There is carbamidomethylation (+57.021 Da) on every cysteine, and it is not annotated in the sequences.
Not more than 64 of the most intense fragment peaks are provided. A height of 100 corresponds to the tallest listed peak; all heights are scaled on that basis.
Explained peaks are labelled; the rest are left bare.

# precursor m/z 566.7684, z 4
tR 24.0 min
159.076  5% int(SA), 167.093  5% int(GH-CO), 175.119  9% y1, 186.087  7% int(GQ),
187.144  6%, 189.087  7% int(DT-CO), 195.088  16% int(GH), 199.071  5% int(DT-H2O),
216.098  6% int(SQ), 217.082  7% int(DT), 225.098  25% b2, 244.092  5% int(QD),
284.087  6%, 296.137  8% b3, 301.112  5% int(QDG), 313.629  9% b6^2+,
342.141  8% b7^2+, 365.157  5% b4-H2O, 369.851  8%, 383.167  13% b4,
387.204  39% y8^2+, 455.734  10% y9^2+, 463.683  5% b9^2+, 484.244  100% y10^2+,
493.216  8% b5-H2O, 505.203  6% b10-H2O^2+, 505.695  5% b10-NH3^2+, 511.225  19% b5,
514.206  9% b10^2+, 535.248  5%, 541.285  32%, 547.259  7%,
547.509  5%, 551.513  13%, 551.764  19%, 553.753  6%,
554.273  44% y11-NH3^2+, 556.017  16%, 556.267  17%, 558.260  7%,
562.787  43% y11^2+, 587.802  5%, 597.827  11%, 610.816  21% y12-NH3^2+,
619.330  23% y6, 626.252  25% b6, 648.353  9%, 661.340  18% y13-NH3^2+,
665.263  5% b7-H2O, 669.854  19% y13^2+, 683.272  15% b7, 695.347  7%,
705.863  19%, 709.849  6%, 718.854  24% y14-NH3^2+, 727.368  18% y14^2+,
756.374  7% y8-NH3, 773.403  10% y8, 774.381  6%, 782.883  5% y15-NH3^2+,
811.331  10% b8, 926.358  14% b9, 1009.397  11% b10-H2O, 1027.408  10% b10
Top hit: HSASQDGQDTIR(cit)GHPGSSRGGR
Est. probability: 90%
PTMs: citrullination on R12 | Chemical formula: C88H142N36O35 | Calculated mass: 2263.0438 Da | Mass error: +0.3 ppm | Taxon: Homo sapiens | Observed mass: 2263.044 Da

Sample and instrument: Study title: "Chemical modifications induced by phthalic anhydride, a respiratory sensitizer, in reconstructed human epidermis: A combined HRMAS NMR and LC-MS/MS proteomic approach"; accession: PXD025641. Taxon: Homo sapiens. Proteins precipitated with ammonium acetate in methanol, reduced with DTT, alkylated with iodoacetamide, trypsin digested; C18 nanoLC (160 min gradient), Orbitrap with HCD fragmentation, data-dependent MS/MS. Recorded for this sample: material: reconstructed human epidermis. The sample was digested using trypsin. Acquisition instrument: Q Exactive HF.